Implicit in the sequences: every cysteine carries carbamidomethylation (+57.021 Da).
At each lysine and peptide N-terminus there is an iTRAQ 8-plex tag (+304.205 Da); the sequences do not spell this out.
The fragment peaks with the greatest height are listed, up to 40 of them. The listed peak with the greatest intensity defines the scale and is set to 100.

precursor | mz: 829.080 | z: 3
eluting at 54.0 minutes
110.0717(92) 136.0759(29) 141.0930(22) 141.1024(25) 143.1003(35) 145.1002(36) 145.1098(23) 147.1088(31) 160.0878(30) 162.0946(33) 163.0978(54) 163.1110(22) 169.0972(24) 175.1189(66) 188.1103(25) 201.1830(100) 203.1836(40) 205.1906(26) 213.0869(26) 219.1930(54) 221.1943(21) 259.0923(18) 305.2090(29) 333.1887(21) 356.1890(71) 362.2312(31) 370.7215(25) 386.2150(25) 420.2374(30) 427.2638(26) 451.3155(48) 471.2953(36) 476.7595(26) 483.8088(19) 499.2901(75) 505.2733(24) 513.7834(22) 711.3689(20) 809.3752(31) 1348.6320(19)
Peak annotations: 110.0717 = immonium H, 175.1189 = y1, 305.2090 = cleaved tag, 356.1890 = b4^2+, 362.2312 = b1, 471.2953 = a2, 476.7595 = b6^2+, 499.2901 = b2, 505.2733 = b7^2+, 711.3689 = b4, 809.3752 = y7, 1348.6320 = y12
Best hit: GHPDLQGQPAEEIFESVGDR [90%]
Share of listed intensity explained: 37%
Backbone bonds with an ion: 8 of 19
Protein's organism: Homo sapiens
Measured neutral mass: 2484.218 Da

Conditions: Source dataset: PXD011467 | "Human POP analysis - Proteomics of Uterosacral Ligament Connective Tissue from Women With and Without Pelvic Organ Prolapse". The sample is from Homo sapiens. Conditions of this sample: material: uterosacral ligament connective tissue. Protein digestion was performed with trypsin. The mass spectrometer was Q Exactive.